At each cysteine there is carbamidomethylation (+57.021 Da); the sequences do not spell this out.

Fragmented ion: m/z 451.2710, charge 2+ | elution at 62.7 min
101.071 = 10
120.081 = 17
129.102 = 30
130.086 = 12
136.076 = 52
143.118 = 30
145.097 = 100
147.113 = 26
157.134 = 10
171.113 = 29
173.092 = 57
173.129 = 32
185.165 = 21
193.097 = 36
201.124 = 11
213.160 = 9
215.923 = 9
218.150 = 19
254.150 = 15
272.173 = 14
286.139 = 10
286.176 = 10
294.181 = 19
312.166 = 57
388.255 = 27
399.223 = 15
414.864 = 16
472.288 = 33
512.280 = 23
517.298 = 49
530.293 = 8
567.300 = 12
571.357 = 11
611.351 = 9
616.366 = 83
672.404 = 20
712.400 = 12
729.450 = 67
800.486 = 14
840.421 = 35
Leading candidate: TAIVEGLAK, 99%
Modifications: none; Monoisotopic mass: 900.5280 Da; Cleavages seen: 7 of 8; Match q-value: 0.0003; Protein match: Chaperone protein ClpB (NAMH_0608, B9L8R6); Measured neutral mass: 900.527 Da; Order not shown by the fragments: G6-L7
Assignments:
129.10 y1-H2O+
130.09 y1-NH3+
143.12 GL-CO internal
145.10 a2+
147.11 y1+
171.11 GL internal
173.09 b2+
185.17 IV-CO internal
201.12 y2-NH3+
213.16 IV internal
218.15 y2+
286.14 VEG internal
286.18 b3+
388.26 y4+
399.22 IVEG internal
517.30 y5+
616.37 y6+
729.45 y7+
800.49 y8+

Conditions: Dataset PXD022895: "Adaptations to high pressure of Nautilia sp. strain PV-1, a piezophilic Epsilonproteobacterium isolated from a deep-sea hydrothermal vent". The sample was obtained from Nautilia sp. PV-1. Sample details: strain: PV-1; material: cells; genome: NZ_CP026530. Digestion was done with trypsin. Analysis was carried out on Q Exactive HF.